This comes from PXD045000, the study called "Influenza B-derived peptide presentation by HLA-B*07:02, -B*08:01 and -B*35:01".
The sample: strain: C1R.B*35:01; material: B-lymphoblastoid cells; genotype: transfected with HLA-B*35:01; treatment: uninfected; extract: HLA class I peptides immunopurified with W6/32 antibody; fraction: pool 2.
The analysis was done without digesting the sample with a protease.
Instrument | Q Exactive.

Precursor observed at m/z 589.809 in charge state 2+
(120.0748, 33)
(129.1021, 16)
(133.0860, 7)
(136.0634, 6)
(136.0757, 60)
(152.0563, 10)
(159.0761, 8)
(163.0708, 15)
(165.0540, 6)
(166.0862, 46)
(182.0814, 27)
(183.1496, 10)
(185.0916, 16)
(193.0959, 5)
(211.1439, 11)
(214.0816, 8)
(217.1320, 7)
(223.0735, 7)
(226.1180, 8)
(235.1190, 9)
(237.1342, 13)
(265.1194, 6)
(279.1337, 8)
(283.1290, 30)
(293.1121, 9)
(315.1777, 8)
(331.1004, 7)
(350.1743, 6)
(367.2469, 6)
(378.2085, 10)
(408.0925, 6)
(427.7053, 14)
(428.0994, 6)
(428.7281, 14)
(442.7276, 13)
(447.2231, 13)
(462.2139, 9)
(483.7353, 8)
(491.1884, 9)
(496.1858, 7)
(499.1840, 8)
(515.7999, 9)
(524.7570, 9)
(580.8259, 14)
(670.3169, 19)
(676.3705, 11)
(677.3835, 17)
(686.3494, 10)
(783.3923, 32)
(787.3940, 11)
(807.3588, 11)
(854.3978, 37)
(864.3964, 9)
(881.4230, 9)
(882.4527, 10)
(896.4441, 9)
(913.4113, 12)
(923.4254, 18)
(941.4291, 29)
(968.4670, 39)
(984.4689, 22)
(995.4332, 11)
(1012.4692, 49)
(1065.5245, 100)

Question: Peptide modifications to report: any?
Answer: No.

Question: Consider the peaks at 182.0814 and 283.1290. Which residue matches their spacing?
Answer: Delta = 101.0476; match: threonine (T) (residue mass 101.0477).

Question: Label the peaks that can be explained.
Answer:
  182.0814 y1
  283.1290 y2
  881.4230 y7
  968.4670 y8
  1065.5245 y9
  211.1439 b2
  783.3923 b7
  265.1194 y2-H2O
  378.2085 y3-H2O
  864.3964 y7-NH3
  524.7570 y9-NH3++
  183.1496 a2
  670.3169 internal PSENNK
  136.0757 imm. Y

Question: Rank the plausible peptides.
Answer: {"IPSENNKLTY": "high"}

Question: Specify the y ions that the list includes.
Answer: y1, y2, y7, y8 and y9.

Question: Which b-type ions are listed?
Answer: b2 and b7.